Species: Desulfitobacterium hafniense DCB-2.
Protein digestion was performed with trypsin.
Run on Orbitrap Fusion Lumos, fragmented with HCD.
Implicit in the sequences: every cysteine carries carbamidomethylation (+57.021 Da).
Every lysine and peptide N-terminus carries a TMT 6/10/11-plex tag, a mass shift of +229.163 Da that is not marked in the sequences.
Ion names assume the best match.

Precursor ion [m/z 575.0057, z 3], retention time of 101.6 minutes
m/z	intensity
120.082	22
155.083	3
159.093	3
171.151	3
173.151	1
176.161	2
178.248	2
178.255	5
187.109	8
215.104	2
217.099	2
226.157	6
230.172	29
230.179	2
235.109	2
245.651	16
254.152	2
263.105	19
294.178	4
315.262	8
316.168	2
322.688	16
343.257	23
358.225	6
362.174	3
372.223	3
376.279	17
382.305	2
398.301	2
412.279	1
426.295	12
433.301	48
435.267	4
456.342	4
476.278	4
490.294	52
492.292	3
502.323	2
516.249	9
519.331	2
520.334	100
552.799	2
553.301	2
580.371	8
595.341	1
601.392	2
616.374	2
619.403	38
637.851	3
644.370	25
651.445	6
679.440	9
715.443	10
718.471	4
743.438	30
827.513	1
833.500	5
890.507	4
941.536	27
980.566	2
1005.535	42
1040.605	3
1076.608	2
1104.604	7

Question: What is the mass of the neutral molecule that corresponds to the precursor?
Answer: 1721.995 Da = 3 × (m/z − 1.00728).

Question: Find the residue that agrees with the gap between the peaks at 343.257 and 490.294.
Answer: Subtraction gives 147.037, which matches the residue mass of methionine (M) with oxidation (147.035).

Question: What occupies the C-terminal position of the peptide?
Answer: Lysine (K).

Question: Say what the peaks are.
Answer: y1 +K (376.279); y2 +G (433.301); y3 +S (520.334); y4 +V (619.403); y5 +V (718.471); y6 +D (833.500); y7 +F (980.566); b1 +I (343.257); b2 +M(+15.99) (490.294); b4 +PG (644.370); b5 +V (743.438); b6 +F (890.507); b7 +D (1005.535); b8 +V (1104.604); y3-18 (502.323); y4-18 (601.392); b2-64 (426.295); b4-64 (580.371); b5-64 (679.440); b7-64 (941.536); b8-64 (1040.605); a1 (315.262); a4 (616.374); a5 (715.443); a8 (1076.608); int PG (155.083); int VS (187.109); int DV (215.104); int FD-28 (235.109); int PGV (254.152); int FD (263.105); int VFD (362.174); int PGVFD (516.249); Imm-F (120.082); tag ion (230.172)

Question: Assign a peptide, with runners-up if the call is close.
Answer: IM(+15.99)PGVFDVVSGK
Chance of being right: 99%
Close rivals: none close

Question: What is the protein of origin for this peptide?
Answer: Polysaccharide biosynthesis protein CapD (Dhaf_4505, B8FWK8), residues 230 to 241.

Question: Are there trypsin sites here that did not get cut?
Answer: No site was missed.